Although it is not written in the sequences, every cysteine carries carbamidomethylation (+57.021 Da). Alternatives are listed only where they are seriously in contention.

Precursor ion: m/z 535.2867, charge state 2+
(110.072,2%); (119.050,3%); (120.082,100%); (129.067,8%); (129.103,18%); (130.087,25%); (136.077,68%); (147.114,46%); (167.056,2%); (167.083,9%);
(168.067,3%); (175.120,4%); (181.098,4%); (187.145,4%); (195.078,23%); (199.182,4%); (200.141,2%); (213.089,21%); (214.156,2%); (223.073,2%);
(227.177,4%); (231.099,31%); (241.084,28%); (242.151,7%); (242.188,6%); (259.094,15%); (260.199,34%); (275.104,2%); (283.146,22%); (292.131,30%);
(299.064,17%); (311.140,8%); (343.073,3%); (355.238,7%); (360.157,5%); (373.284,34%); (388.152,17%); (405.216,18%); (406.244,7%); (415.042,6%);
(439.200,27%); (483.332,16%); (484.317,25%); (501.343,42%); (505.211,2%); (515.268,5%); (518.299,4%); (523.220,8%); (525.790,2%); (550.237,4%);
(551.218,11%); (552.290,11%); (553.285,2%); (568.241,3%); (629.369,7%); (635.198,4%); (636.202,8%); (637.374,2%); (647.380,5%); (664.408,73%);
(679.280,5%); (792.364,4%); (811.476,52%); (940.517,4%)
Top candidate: Q[+0.9840]EFYQLLK
Estimated confidence: very high
Modified residues: deamidation on Q1
Protein match: Ran-binding protein 6 (RANBP6, O60518)
Protein positions: 17-24
Protein's organism: Homo sapiens
Precursor neutral mass: 1068.559 Da
Order not shown by the fragments: none
Peaks accounted for:
120.082 → Imm-F
129.103 → y1-H2O+
130.087 → y1-NH3+
136.077 → Imm-Y
147.114 → y1+
199.182 → internal LL-CO
214.156 → internal QL-CO
227.177 → internal LL
231.099 → a2+
241.084 → b2-H2O+
242.151 → internal QL
242.188 → y2-H2O+
259.094 → b2+
260.199 → y2+
283.146 → internal FY-CO
292.131 → internal YQ
311.140 → internal FY
355.238 → internal QLL
373.284 → y3+
388.152 → b3-H2O+
405.216 → internal YQL
406.244 → y6++
439.200 → internal FYQ
483.332 → y4-H2O+
484.317 → y4-NH3+
501.343 → y4+
518.299 → internal YQLL
551.218 → b4-H2O+
552.290 → internal FYQL
568.241 → internal EFYQ
647.380 → y5-NH3+
664.408 → y5+
679.280 → b5-H2O+
792.364 → b6-H2O+
811.476 → y6+
940.517 → y7+

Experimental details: Taxonomy: Homo sapiens. Protease used: trypsin. Dissociation method: HCD.